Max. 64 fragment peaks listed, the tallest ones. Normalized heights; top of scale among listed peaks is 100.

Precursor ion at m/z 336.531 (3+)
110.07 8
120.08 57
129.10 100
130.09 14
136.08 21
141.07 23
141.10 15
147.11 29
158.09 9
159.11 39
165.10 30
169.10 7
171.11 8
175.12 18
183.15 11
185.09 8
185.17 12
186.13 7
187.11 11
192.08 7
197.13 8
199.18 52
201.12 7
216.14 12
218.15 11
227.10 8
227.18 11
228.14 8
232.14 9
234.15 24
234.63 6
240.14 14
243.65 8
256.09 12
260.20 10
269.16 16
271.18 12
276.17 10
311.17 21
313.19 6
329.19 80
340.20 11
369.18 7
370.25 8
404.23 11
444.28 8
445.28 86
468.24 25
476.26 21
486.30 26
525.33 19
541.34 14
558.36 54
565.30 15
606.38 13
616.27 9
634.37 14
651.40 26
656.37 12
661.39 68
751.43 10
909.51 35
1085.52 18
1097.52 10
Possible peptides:
#1 [Carbamidomethyl]-AKFKFPGR - low, 40%
#2 AK[Carbamidomethyl]FKFPGR - very low, 30%
#3 something unlisted - very low, 30%
What each peak is, assuming the first: 175.12 (y(1)+); 232.14 (y(2)+); 329.19 (y(3)+); 165.10 (y(3)++); 476.26 (y(4)+); 751.43 (y(6)+); 404.23 (b(3)+); 340.20 (b(5)++); 158.09 (y(1)-NH3+); 240.14 (b(2)-NH3+); 661.39 (b(5)-H2O+); 120.08 (immonium F)

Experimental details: This sample is of Homo sapiens origin. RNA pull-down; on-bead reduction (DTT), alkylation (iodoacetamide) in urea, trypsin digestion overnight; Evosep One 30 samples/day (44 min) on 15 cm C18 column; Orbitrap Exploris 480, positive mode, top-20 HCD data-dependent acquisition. Digestion: trypsin. Instrument for these spectra: Orbitrap Exploris 480. Fragments with a clear isotope pattern were recalculated as singly charged ions.